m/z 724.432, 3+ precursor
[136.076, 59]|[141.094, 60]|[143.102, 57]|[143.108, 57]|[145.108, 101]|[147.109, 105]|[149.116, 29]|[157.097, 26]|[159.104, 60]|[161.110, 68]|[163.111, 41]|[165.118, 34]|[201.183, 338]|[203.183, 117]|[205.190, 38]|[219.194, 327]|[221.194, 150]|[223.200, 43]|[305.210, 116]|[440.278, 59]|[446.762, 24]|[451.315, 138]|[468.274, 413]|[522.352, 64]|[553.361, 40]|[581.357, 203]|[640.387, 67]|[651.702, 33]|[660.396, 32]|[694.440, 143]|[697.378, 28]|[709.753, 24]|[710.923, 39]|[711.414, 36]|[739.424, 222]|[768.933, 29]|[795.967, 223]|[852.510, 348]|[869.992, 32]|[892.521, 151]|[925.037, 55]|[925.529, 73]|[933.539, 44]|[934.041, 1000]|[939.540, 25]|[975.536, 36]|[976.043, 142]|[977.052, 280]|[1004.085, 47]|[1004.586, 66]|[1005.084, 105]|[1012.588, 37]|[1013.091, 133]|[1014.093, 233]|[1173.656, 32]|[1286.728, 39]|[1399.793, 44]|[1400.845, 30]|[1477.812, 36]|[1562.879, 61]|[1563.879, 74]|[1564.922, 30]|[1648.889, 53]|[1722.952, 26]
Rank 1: [iTRAQ8plex]-YLLGTSIARPC[Carbamidomethyl]IAK[iTRAQ8plex] - confident
Calculated mass: 2170.2758 Da
Bonds covered: 10 of 13
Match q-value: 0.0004
Source protein: Argininosuccinate synthase (PTTT1_LOCUS7083, A0A8J9SPG7)
Protein positions: 89-102
Residues the ladder does not order: I7-R9, P10-C11
Fragment matches: imm(Y) 136.076; tag ion 305.210; a1+ 440.278; y5++ 446.762; y1+ 451.315; b1+ 468.274; y2+ 522.352; a2+ 553.361; b2+ 581.357; b9++ 640.387; y9++ 660.396; b3+ 694.440; y10++ 710.923; y11++ 739.424; b11++ 768.933; y12++ 795.967; b5+ 852.510; y5+ 892.521; b6+ 939.540

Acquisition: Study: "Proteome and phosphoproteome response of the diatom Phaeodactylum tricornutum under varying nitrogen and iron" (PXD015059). Species of origin: Phaeodactylum tricornutum. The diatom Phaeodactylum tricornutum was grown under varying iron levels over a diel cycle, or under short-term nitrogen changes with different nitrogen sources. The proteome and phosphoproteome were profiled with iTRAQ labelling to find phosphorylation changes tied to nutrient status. Sample conditions: material: cells. Enzyme: trypsin. Measured on LTQ Orbitrap Velos.